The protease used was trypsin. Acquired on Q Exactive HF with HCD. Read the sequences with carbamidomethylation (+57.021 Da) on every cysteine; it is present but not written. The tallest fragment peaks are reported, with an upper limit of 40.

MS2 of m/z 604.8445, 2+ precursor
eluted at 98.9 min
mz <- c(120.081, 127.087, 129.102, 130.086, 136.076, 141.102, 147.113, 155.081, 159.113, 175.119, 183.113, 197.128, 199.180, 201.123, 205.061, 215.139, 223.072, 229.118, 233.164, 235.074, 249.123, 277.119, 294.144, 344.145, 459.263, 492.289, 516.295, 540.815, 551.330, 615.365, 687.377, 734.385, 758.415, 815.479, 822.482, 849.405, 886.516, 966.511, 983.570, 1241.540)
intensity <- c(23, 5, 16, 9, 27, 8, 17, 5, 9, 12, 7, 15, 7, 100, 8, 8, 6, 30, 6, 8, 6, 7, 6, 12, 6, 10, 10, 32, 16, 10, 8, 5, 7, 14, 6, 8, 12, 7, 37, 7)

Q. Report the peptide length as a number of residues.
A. It has 12 residues.

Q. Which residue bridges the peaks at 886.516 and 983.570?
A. Gap 97.054: proline (P), residue mass 97.053.

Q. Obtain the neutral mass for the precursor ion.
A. Multiplying (m/z − 1.00728) by 2 gives a neutral mass of 1207.674 Da.

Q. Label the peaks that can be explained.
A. {"y1": 175.12, "y4": 516.30, "y5": 615.37, "y7": 815.48, "y8": 886.52, "y9": 983.57, "y9++": 492.29, "y10++": 540.82}

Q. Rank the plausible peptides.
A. AGPPASIVPLMR, 99%

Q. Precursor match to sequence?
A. By calculation the m/z is 604.8446, which means an error of -0.2 ppm.